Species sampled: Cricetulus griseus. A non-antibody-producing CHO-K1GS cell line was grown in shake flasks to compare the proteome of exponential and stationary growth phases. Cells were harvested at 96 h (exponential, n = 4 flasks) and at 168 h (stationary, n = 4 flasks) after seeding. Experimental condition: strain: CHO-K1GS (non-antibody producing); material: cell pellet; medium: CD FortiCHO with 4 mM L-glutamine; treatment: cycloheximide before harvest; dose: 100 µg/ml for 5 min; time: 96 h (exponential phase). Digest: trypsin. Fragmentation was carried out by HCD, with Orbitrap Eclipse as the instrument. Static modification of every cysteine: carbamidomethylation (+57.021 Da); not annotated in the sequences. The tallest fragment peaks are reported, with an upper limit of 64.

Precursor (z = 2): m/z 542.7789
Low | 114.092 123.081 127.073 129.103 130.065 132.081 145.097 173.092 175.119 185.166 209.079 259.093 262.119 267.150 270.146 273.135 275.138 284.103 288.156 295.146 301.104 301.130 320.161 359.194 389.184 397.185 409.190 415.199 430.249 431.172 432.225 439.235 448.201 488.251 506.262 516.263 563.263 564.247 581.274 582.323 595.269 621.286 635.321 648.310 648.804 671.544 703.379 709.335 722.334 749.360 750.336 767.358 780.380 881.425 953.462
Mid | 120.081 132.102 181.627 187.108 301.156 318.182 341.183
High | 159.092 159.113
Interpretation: SVTAFFNWL (prob. 0.99)
Mods: none
Molecular formula: C54H73N11O13
Bonds covered: 7 of 8
Residues the ladder does not order: S1-V2
Identified fragments:
* 114.09 = y1-H2O
* 120.08 = F immonium
* 132.10 = y1
* 145.10 = internal TA-CO
* 159.09 = W immonium
* 159.11 = a2
* 173.09 = internal TA
* 187.11 = b2
* 262.12 = internal FN
* 267.15 = internal FF-CO
* 270.15 = b3-H2O
* 273.14 = internal NW-CO
* 288.16 = b3
* 295.15 = internal FF
* 301.13 = internal NW
* 318.18 = y2
* 320.16 = internal TAF
* 341.18 = b4-H2O
* 359.19 = b4
* 409.19 = internal FFN
* 415.20 = y3-NH3
* 432.23 = y3
* 448.20 = internal FNW
* 488.25 = b5-H2O
* 506.26 = b5
* 595.27 = internal FFNW
* 635.32 = b6-H2O
* 709.34 = y5-NH3
* 749.36 = b7-H2O
* 780.38 = y6-NH3
* 881.43 = y7-NH3
* 953.46 = b8